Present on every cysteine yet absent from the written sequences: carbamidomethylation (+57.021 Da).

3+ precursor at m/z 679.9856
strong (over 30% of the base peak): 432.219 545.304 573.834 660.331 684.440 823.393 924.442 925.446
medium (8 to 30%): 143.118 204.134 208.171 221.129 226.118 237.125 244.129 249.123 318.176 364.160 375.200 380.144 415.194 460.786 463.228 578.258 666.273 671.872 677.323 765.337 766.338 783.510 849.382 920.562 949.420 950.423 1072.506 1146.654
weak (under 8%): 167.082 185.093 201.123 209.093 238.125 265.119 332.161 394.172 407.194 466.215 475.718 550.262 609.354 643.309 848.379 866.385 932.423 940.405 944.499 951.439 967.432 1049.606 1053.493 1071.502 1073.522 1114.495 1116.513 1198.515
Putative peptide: DKYGSDVTTFTYDLGGNGK (prob. 0.99)
Modified residues: none | Elemental formula: C89H132N22O33 | Explained intensity: 50% | Bonds covered: 14 of 18
Labelled peaks:
  201.123 internal-VT
  204.134 y2
  221.129 internal-TF-CO
  226.118 b2-H2O
  237.125 internal-TY-CO
  244.129 b2
  249.123 internal-TF
  265.119 internal-TY
  318.176 y3
  375.200 y4
  380.144 internal-TYD
  407.194 b3
  415.194 y5-NH3
  432.219 y5
  545.304 y6
  643.309 y7-NH3
  660.331 y7
  666.273 b6
  765.337 b7
  823.393 y8
  848.379 b8-H2O
  866.385 b8
  924.442 y9
  949.420 b9-H2O
  967.432 b9
  1053.493 y10-H2O
  1071.502 y10
  1114.495 b10
  1198.515 b11-NH3

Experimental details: Species: Amycolatopsis mediterranei S699. Sample details: material: cells. The proteins underwent trypsin digestion. Recorded on Q Exactive.